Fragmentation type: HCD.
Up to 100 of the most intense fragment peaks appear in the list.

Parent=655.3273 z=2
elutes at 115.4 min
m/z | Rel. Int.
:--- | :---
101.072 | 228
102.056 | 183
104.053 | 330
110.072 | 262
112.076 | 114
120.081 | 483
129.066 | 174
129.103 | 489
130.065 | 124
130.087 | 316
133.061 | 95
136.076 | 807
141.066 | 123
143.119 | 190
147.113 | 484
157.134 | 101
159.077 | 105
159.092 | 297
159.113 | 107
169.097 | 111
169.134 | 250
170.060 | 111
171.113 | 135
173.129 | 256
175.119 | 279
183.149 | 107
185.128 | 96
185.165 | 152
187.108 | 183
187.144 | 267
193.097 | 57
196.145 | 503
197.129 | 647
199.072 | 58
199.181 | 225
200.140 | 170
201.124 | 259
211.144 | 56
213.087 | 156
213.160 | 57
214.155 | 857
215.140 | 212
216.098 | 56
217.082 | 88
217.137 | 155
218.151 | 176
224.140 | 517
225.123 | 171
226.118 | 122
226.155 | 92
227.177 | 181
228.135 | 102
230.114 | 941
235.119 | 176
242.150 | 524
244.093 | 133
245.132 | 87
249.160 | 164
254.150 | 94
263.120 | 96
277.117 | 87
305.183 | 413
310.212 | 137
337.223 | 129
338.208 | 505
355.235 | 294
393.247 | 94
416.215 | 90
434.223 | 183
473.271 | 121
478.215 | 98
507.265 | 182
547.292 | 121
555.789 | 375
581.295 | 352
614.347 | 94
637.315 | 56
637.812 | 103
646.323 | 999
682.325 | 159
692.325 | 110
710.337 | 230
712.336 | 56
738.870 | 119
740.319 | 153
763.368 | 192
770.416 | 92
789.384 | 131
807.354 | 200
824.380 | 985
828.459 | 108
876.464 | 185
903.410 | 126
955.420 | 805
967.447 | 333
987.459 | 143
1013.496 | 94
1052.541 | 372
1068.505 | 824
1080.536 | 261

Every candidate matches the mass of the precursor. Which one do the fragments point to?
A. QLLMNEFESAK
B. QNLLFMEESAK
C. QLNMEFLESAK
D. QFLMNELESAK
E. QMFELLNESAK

A = QLLMNEFESAK. Tally of matched b and y ions: 12 for A, 4 for B, 6 for C, 4 for D and 4 for E.

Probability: 99%
Matched peaks:
101.072 a1
102.056 imm(E)
104.053 imm(M)
120.081 imm(F)
129.103 y1-H2O
130.087 y1-NH3
141.066 internal SA-H2O
147.113 y1
159.077 internal SA
199.072 internal ES-H2O
199.181 internal LL-CO
200.140 y2-H2O
201.124 y2-NH3
214.155 a2
216.098 internal NE-CO
217.082 internal ES
217.137 internal LM-CO
218.151 y2
224.140 b2-H2O
225.123 b2-NH3
227.177 internal LL
242.150 b2
244.093 internal NE
245.132 internal LM
277.117 internal EF
305.183 y3
337.223 b3-H2O
338.208 b3-NH3
355.235 b3
416.215 y4-H2O
434.223 y4
478.215 y8++
581.295 y5
646.323 p-H2O++
692.325 y6-H2O
710.337 y6
712.336 b6-NH3
807.354 y7-NH3
824.380 y7
955.420 y8
987.459 b8-H2O
1068.505 y9